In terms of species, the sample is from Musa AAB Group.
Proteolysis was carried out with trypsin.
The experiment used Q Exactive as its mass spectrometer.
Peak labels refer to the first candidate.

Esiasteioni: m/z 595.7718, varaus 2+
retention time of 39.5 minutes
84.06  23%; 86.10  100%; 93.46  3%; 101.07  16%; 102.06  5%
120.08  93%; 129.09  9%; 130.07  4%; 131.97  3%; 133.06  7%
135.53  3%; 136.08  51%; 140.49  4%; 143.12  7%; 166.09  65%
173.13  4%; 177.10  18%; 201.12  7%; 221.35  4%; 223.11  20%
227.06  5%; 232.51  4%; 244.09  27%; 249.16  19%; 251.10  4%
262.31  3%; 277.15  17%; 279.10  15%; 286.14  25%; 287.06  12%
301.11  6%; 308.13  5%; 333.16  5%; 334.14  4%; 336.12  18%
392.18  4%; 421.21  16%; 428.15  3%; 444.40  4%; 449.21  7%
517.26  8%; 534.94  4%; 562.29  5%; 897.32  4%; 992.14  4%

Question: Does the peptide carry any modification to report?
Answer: No, there is none to report.

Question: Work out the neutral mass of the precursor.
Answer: Using (m/z − 1.00728) × 2, the mass is 1189.529 Da.

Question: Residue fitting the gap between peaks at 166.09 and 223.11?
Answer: The distance between the peaks is 57.02, which fits the residue mass of glycine (G), 57.02.

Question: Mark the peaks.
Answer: y1 at 166.09, y2 at 223.11, b3 at 286.14, b5 at 562.29, y3-H2O at 333.16, y3-NH3 at 334.14, a2 at 143.12, int DQ at 244.09, int YL-CO at 249.16, int DY-CO at 251.10, int YL at 277.15, int DY at 279.10, int DQG at 301.11, int GDY at 336.12, immonium L/I at 86.10, immonium Q at 101.07, immonium F at 120.08, immonium Y at 136.08

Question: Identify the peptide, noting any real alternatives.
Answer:
1. LGDYLYDQGF (prob. 0.99)

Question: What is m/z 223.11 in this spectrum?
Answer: That peak, m/z 223.11, is y2: the last 2 residues (GF), charge 1+.

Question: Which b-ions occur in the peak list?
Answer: b3 and b5.

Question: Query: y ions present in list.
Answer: y1 and y2.